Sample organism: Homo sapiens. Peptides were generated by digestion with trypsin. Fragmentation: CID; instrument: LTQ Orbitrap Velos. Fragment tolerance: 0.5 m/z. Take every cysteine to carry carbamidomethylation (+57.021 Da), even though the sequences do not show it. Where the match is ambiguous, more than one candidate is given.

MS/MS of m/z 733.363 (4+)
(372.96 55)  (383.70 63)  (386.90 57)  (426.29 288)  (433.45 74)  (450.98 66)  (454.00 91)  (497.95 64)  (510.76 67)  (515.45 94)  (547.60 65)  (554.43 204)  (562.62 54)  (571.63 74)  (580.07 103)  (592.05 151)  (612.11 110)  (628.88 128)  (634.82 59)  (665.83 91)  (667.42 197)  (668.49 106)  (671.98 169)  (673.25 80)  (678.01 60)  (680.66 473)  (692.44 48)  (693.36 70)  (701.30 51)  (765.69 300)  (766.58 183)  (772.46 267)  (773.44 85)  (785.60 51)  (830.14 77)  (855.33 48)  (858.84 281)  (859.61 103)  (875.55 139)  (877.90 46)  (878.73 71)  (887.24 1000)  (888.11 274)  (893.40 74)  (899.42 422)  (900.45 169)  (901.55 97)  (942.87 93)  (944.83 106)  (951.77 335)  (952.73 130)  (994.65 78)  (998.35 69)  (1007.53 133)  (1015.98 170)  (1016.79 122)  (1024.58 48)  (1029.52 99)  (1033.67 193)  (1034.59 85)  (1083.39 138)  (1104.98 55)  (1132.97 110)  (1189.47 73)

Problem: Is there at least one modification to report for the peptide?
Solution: No modifications to list.

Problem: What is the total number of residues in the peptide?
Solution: Length: 26 residues.

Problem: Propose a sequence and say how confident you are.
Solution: VGDRNTEQEEGGEAVHEVEVVIKHNR (99%)

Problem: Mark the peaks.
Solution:
b7++	386.90
y3	426.29
y7++	433.45
b8++	450.98
y8++	497.95
b9++	515.45
y4	554.43
b10++	580.07
y16+++	592.05
y10++	612.11
y5	667.42
y5 13C	668.49
y11++	680.66
b13-H2O++	692.44
b13++	701.30
y13++	765.69
y6	766.58
b7	772.46
b7 13C	773.44
y15++	858.84
y16++	887.24
y25+++	944.83
y17++	951.77
y8	994.65
y18++	1015.98
b19-H2O++	1024.58
b9	1029.52
b19++	1033.67
b20++	1083.39
b21++	1132.97

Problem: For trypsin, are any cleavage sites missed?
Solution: Yes, 2: after R4 and K23.

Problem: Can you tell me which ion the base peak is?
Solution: m/z 887.24 is assigned as y16++, that is, the last 16 residues (GGEAVHEVEVVIKHNR), charge 2+.

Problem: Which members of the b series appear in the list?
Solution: b7, b8, b9, b10, b13, b19, b20 and b21.